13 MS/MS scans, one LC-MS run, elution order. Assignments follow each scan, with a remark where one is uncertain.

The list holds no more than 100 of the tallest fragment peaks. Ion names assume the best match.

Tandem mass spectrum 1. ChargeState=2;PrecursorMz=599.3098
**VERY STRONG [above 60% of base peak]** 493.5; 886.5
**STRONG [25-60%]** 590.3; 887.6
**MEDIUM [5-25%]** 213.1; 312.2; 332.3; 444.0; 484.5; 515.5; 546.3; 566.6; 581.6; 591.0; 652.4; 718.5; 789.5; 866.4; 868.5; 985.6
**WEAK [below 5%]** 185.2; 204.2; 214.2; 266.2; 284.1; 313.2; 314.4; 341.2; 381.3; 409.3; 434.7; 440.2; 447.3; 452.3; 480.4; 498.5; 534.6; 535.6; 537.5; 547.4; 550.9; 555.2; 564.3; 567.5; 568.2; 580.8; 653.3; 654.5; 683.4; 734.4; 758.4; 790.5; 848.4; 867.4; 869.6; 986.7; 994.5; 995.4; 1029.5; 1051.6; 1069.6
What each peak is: a(2) 185.2; y(2) 204.2; b(2) 213.1; b(3) 312.2; y(3)-H2O 314.4; y(3) 332.3; y(9)++ 444.0; y(10)-H2O++ 484.5; y(10)++ 493.5; y(5) 546.3; y(5) 13C 547.4; y(11)++ 550.9; precursor-H2O++ 590.3; b(7) 652.4; b(7) 13C 653.3; y(7) 718.5; y(8) 789.5; y(8) 13C 790.5; b(9) 866.4; b(9) 13C 867.4; y(9)-H2O 868.5; y(9)-H2O 13C 869.6; y(9) 886.5; y(9) 13C 887.6; y(10) 985.6; y(10) 13C 986.7; b(10) 994.5; b(10) 13C 995.4
Call: PDVPAGDVDKGK
Assignment confidence: 99%
Also possible: n/a

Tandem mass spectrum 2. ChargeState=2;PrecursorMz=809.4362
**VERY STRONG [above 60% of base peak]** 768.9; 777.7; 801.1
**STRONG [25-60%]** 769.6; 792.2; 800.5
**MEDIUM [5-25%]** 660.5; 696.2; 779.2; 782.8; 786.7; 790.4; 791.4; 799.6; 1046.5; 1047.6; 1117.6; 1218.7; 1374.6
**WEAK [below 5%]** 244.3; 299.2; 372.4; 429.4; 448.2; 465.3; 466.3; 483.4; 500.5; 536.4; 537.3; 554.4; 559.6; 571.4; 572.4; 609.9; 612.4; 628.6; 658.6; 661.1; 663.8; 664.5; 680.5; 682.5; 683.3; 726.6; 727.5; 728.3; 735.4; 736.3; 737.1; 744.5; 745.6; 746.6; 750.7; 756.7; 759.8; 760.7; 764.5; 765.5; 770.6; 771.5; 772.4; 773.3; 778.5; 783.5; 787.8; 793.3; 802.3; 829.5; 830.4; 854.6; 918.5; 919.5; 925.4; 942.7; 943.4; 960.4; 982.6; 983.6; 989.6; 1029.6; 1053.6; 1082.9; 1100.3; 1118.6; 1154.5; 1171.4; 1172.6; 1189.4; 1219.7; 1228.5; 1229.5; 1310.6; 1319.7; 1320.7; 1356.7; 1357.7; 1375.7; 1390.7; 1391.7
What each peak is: y(2) 244.3; y(6) 571.4; y(13)++ 609.9; y(14)++ 660.5; y(15)++ 696.2; y(16)++ 745.6; y(8) 771.5; y(8) 13C 772.4; precursor-H2O++ 800.5; y(9) 918.5; y(9) 13C 919.5; b(10) 960.4; y(10) 989.6; y(11) 1046.5; y(12) 1117.6; b(12) 1118.6; b(13)-NH3 1172.6; y(14) 1319.7; y(14) 13C 1320.7; b(15)-H2O 1356.7; b(15)-NH3 1357.7; b(15) 1374.6; b(15) 13C 1375.7; y(15) 1390.7; y(15) 13C 1391.7
Call: QVATTAGAM[+15.9949]LSAAGKPK
Assignment confidence: 99%
Also possible: n/a

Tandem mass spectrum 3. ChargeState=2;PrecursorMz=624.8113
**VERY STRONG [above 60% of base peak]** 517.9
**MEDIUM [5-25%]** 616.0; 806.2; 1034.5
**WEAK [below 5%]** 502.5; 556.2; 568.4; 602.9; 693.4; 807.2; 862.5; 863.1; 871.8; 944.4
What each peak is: y(9)++ 517.9; b(5) 556.2; precursor-H2O++ 616.0; y(6) 693.4; b(8) 944.4; y(9) 1034.5
Call: ITPEDM[+15.9949]QISAK
Assignment confidence: 90%
Also possible: n/a

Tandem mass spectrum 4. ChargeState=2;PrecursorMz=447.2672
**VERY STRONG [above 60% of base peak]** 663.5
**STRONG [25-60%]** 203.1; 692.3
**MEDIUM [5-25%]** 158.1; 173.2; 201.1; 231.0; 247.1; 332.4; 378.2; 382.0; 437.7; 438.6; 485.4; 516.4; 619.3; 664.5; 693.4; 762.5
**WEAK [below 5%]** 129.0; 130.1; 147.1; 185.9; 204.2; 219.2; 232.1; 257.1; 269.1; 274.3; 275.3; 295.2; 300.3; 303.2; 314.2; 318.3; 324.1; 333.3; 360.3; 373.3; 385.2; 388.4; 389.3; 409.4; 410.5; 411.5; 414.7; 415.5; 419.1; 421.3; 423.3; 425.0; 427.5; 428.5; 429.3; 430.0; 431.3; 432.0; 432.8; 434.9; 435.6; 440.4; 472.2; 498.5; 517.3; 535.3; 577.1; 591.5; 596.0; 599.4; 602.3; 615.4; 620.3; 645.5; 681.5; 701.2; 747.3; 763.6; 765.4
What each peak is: y(1)-H2O 129.0; y(1) 147.1; a(2) 203.1; b(2) 231.0; y(2) 275.3; y(6)++ 332.4; b(3) 378.2; precursor-H2O++ 438.6; y(5) 516.4; y(5) 13C 517.3; b(6) 619.3; b(6) 13C 620.3; y(6) 663.5; y(6) 13C 664.5; b(7) 747.3; y(7) 762.5; y(7) 13C 763.6
Call: MVFAGIKK
Assignment confidence: 98%
Also possible: n/a

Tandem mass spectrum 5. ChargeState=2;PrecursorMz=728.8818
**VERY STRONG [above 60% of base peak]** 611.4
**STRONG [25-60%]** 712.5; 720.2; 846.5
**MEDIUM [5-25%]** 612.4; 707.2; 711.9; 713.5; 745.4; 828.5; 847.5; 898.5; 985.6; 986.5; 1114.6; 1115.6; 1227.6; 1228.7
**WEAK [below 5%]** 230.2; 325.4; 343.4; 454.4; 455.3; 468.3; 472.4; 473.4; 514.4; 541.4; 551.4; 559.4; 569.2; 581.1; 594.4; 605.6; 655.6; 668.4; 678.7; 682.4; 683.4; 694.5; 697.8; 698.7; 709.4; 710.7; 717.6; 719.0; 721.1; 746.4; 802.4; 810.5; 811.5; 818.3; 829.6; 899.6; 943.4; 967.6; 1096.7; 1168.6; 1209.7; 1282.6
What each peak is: b(2) 230.2; b(3)-H2O 325.4; b(3) 343.4; b(4)-H2O 454.4; b(4) 472.4; b(4) 13C 473.4; y(4) 514.4; b(5)-H2O 541.4; b(5) 559.4; y(5)-NH3 594.4; y(5) 611.4; y(5) 13C 612.4; y(6) 712.5; y(6) 13C 713.5; precursor-H2O++ 720.2; b(6) 745.4; b(6) 13C 746.4; b(7)-H2O 828.5; b(7) 846.5; b(7) 13C 847.5; y(7) 898.5; y(7) 13C 899.6; y(8) 985.6; y(8) 13C 986.5; y(9) 1114.6; y(9) 13C 1115.6; y(10) 1227.6; y(10) 13C 1228.7
Call: TKIESWTPPQNR
Assignment confidence: 99%
Also possible: n/a

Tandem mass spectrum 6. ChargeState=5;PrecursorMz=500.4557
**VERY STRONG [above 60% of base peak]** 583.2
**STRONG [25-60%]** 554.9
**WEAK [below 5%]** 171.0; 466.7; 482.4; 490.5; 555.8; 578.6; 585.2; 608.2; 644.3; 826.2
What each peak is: none made
Call: AVLPGHEYYPGKEEYSPVIGHR
Assignment confidence: 60%
Also possible: other - 40%

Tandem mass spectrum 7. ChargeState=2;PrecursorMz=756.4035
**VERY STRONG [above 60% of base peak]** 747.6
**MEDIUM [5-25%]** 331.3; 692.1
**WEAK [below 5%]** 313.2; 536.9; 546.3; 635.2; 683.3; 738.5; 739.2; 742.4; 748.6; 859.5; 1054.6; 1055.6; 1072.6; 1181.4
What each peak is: y(2) 331.3; y(11)++ 635.2; y(5) 692.1; precursor-H2O++ 747.6; y(9)-NH3 1055.6; b(11) 1181.4
Call: ENPVPVPSVFDRR
Assignment confidence: 90%
Also possible: n/a

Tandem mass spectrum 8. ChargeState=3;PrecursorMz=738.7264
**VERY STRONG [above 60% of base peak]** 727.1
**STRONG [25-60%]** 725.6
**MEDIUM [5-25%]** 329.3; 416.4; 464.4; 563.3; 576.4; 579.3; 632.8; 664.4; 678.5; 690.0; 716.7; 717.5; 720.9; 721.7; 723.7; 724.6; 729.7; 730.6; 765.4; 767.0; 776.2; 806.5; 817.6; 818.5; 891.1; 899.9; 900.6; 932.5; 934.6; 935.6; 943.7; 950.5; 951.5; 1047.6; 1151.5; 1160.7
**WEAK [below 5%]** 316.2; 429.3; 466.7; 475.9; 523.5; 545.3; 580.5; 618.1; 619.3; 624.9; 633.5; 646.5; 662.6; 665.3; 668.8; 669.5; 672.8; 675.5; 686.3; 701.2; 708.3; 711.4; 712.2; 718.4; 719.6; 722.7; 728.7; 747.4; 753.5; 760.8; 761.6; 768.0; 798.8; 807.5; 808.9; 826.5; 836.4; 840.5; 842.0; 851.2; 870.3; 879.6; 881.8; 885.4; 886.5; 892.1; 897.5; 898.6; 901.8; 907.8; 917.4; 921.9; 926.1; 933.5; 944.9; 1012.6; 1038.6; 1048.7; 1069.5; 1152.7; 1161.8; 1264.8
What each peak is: y(3) 329.3; y(4) 416.4; y(5)-H2O 545.3; y(5) 563.3; b(5) or b(10)++ 576.4; b(11)++ 632.8; y(6) 664.4; y(6) 13C 665.3; b(6) 675.5; b(13)++ 725.6; y(7)-H2O 747.4; y(7) 765.4; b(14)-H2O++ 767.0; b(14)++ 776.2; b(15)++ 826.5; y(8) 836.4; b(16)-H2O++ 891.1; b(16)++ 899.9; y(9)-H2O 932.5; b(17)-H2O++ 934.6; b(17)++ 943.7; y(9) 950.5; y(9) 13C 951.5; b(11) 1264.8
Call: VILLHVPESYINATTM[+15.9949]SPGR
Assignment confidence: 99%
Also possible: n/a

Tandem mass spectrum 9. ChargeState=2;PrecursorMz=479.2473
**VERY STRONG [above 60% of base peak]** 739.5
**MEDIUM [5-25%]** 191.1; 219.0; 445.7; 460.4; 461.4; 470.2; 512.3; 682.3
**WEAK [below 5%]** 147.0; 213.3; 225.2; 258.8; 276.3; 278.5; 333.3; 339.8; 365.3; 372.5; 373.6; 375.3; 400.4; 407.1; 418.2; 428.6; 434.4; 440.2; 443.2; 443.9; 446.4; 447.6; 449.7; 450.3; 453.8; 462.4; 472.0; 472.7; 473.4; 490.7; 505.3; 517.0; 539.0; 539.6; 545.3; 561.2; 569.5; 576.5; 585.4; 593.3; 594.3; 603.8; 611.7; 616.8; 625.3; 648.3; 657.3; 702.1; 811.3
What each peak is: a(2) 191.1; b(2) 219.0; y(3) 365.3; a(5) 418.2; y(8)++ 443.9; precursor-H2O++ 470.2; y(4) 512.3; b(6) 593.3; b(6) 13C 594.3; y(5) 625.3; y(6) 682.3; y(7) 739.5
Call: AFGGLFSMK
Assignment confidence: 99%
Also possible: n/a

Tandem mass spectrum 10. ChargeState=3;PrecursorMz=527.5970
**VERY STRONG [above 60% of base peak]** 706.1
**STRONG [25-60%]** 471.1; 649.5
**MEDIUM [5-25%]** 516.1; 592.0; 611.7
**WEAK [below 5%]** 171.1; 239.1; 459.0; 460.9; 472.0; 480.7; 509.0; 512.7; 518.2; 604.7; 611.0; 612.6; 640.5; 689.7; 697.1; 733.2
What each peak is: y(7)++ 460.9; y(11)+++ 471.1; y(9)++ 592.0; y(10)++ 649.5; y(11)++ 706.1
Call: GLLDM[+15.9949]DFLDDVRR
Assignment confidence: 90%
Also possible: n/a

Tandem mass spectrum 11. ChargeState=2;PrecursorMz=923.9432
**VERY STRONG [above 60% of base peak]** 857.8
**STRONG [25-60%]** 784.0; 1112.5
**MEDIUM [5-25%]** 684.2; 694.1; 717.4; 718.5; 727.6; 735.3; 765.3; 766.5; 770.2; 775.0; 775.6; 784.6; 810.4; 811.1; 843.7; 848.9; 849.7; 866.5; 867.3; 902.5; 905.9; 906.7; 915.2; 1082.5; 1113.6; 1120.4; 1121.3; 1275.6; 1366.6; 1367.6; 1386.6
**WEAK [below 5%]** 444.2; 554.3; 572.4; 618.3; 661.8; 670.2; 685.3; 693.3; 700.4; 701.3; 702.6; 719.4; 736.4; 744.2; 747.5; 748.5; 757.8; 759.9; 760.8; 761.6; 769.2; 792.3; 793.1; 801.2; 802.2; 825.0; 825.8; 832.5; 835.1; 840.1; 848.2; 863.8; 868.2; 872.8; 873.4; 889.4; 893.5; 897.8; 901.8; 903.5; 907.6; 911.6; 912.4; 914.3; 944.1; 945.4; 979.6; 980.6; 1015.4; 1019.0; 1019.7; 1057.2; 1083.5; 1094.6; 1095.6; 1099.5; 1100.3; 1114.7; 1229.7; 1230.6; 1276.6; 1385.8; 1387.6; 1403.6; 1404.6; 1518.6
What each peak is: b(4) 444.2; y(5) 618.3; b(6)-H2O 717.4; b(12)++ 727.6; b(6) 735.3; b(6) 13C 736.4; y(12)++ 759.9; y(6) 765.3; b(13)-H2O++ 775.0; b(13)++ 784.0; y(13)++ 810.4; b(7) 832.5; b(14)++ 857.8; y(7) 902.5; y(7) 13C 903.5; precursor-H2O++ 915.2; b(8) 945.4; y(8) 1015.4; b(9) 1082.5; b(9) 13C 1083.5; y(9)-H2O 1094.6; y(9)-H2O 13C 1095.6; y(9) 1112.5; y(9) 13C 1113.6; b(10) 1229.7; b(10) 13C 1230.6; y(10) 1275.6; y(10) 13C 1276.6; b(11) 1366.6; b(11) 13C 1367.6; y(11)-NH3 1386.6; y(11)-NH3 13C 1387.6; y(11) 1403.6; y(11) 13C 1404.6
Call: LNTDQYPLHFHSLFD
Assignment confidence: 99%
Also possible: n/a

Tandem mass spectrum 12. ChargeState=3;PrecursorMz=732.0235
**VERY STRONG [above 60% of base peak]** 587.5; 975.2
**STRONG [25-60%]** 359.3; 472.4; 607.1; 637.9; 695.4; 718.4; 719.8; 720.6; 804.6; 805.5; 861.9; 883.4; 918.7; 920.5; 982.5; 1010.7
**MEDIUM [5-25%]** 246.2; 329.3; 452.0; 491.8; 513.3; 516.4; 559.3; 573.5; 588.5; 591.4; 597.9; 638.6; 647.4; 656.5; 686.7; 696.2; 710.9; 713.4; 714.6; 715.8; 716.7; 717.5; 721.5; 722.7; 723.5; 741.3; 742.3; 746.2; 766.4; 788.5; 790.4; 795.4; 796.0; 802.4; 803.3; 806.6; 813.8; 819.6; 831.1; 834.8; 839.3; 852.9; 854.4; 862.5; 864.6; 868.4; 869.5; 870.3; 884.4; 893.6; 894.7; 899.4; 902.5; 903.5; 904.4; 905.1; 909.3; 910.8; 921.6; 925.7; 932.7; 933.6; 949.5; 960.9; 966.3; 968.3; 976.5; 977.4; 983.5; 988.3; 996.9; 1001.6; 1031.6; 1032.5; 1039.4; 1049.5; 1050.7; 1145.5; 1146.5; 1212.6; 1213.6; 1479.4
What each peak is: y(2) 246.2; y(3) 359.3; y(4) 472.4; b(7)++ 491.8; y(9)-H2O++ 516.4; y(5) 587.5; y(5) 13C 588.5; b(4) 591.4; y(10)++ 607.1; b(9)++ 637.9; y(11)-H2O++ 647.4; y(11)++ 656.5; b(10)++ 695.4; y(6) 718.4; b(5) 720.6; b(5) 13C 721.5; y(7)-NH3 788.5; b(12)-H2O++ 795.4; y(13)++ 802.4; b(12)++ 804.6; y(7) 805.5; y(7) 13C 806.6; b(13)-H2O++ 852.9; b(13)++ 861.9; b(6) 883.4; b(6) 13C 884.4; b(14)++ 918.7; y(8) 920.5; y(8) 13C 921.6; b(15)++ 975.2; b(7) 982.5; b(7) 13C 983.5; b(16)-H2O++ 1001.6; b(16)++ 1010.7; y(9) 1049.5; y(9) 13C 1050.7; b(8) 1145.5; b(8) 13C 1146.5; y(10) 1212.6; y(10) 13C 1213.6
Call: LKYWEYVYEDSMDLIAR
Assignment confidence: 99%
Also possible: n/a

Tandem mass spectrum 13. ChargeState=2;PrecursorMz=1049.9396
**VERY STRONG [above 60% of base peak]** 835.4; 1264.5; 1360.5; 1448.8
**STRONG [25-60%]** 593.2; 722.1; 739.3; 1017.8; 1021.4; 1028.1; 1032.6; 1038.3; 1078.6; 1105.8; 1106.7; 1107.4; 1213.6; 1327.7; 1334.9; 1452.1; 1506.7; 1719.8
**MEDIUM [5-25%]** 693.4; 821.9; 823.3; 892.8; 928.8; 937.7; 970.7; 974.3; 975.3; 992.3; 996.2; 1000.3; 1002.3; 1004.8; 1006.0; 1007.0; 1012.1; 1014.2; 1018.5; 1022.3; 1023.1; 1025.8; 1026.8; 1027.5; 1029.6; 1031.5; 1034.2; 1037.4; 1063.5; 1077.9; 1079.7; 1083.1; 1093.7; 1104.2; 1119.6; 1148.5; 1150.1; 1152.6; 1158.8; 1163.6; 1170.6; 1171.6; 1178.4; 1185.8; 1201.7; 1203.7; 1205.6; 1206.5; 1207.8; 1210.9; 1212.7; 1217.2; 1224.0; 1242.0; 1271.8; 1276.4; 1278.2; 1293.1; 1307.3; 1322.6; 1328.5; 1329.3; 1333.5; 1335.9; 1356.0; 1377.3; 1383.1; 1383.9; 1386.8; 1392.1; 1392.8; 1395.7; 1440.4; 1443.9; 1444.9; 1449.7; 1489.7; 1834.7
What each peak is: y(5) 593.2; y(6) 722.1; b(6) 739.3; y(7) 835.4; y(8) 1021.4; y(8) 13C 1022.3; b(9) 1078.6; b(9) 13C 1079.7; b(10) 1264.5; y(11) 1360.5; y(12) 1489.7; b(12) 1506.7; b(14) 1719.8; b(15) 1834.7
Call: EMGYEEPELWLENVDDM
Assignment confidence: 95%
Also possible: n/a

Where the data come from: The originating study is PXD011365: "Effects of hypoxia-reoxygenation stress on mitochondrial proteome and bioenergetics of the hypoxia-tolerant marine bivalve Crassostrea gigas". The sample material stems from Magallana gigas. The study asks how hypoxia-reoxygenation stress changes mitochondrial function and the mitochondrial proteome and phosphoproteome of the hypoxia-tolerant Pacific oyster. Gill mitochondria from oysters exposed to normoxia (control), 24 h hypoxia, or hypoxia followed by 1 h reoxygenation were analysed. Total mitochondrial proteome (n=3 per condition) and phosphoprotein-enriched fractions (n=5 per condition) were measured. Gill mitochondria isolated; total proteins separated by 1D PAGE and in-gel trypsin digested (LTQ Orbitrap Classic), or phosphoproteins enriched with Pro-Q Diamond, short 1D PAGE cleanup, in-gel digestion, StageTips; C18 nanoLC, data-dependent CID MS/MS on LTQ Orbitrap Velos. The sample: material: gill mitochondria. Enzymatic digestion was performed using trypsin. Ion dissociation was performed by CID. Low-resolution MS/MS; allow 0.5 m/z on fragment masses.